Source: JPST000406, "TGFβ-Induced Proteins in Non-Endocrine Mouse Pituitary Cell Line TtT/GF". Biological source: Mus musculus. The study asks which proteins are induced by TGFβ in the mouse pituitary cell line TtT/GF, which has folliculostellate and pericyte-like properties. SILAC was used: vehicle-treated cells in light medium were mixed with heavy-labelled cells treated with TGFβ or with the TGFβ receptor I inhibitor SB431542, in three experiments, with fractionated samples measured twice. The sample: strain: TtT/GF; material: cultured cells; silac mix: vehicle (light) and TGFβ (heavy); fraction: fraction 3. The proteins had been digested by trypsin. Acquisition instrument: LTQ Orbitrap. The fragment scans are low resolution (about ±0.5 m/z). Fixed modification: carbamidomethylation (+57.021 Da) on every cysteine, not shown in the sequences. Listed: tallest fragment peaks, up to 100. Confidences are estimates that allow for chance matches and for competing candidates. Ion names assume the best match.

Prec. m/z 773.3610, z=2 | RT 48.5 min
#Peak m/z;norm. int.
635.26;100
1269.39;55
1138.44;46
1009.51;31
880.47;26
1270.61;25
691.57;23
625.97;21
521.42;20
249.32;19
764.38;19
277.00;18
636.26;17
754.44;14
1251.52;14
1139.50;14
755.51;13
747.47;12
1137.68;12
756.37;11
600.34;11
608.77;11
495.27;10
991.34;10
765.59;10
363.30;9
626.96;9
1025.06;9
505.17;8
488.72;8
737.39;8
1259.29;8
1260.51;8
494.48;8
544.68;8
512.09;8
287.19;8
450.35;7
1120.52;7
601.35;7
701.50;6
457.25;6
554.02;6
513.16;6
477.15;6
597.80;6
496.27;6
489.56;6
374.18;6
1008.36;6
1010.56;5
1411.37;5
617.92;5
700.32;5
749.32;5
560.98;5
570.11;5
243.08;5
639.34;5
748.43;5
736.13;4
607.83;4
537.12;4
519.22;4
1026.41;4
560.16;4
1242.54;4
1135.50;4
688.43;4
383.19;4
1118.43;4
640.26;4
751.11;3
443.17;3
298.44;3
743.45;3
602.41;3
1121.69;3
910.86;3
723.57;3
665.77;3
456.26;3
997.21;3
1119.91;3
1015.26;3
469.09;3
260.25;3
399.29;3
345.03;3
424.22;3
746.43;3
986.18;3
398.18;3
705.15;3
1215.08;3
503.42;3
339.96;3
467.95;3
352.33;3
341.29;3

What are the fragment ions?
m/z 249.32: a2
m/z 277.00: b2
m/z 287.19: y2
m/z 450.35: y3
m/z 505.17: y8(2+)
m/z 519.22: b4-18
m/z 521.42: y4
m/z 537.12: b4
m/z 635.26: y10(2+)
m/z 747.47: y6-18
m/z 764.38: prec-18(2+)
m/z 880.47: y7
m/z 1009.51: y8
m/z 1010.56: y8 iso1
m/z 1120.52: y9-18
m/z 1121.69: y9-18 iso1
m/z 1138.44: y9
m/z 1139.50: y9 iso1
m/z 1251.52: y10-18
m/z 1259.29: b10
m/z 1269.39: y10

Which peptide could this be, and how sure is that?
1) YLMEEDEDAYK[+6.0201]K[+6.0201] - 99%